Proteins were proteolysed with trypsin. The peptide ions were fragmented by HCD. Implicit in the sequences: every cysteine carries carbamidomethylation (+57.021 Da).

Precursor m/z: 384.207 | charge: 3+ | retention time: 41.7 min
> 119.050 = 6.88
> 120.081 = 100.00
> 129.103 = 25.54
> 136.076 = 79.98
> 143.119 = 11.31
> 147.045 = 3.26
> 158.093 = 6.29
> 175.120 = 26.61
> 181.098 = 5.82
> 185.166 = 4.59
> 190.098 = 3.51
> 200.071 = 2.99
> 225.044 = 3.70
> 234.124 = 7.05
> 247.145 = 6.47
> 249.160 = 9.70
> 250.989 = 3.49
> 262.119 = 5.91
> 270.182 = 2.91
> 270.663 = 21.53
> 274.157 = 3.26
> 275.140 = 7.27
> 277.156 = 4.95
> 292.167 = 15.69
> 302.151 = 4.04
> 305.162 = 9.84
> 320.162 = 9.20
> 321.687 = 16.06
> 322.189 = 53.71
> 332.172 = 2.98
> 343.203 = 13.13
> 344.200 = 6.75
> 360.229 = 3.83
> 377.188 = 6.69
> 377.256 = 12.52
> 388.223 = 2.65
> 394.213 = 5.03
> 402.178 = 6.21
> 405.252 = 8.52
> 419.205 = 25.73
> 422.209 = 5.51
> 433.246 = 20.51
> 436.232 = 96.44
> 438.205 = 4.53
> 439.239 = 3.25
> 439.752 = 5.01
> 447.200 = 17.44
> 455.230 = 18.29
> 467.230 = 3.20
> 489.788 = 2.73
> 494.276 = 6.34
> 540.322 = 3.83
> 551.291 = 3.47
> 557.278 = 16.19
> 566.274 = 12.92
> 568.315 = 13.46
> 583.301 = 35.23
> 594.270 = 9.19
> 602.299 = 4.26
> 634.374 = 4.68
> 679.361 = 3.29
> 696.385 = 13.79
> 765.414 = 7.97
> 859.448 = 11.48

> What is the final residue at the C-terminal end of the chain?
That is arginine (R).

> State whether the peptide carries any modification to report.
No, there is none to report.

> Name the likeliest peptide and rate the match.
- YKYLFNFR (99%)

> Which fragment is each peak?
120.08 immonium F, 436.23 y(3), 136.08 immonium Y, 322.19 y(2), 583.30 y(4), 175.12 y(1), 419.21 y(3)-NH3, 455.23 b(3), 292.17 b(2), 696.39 y(5), 568.32 b(4), 566.27 y(4)-NH3, 859.45 y(6), 305.16 y(2)-NH3, 249.16 internal YL-CO, 405.25 internal KYL, 275.14 b(2)-NH3, 234.12 internal FN-CO, 494.28 y(7) 2+, 158.09 y(1)-NH3, 262.12 internal FN, 277.16 internal YL, 438.21 b(3)-NH3, 540.32 a(4), 551.29 b(4)-NH3, 679.36 y(5)-NH3, 274.16 b(2)-H2O

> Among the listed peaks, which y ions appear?
y1, y2, y3, y4, y5, y6 and y7.

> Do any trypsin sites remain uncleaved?
The count is 1, after K2.

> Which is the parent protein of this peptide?
Protein O-glucosyltransferase 1 (POGLUT1, Q8NBL1), residues 265 to 272.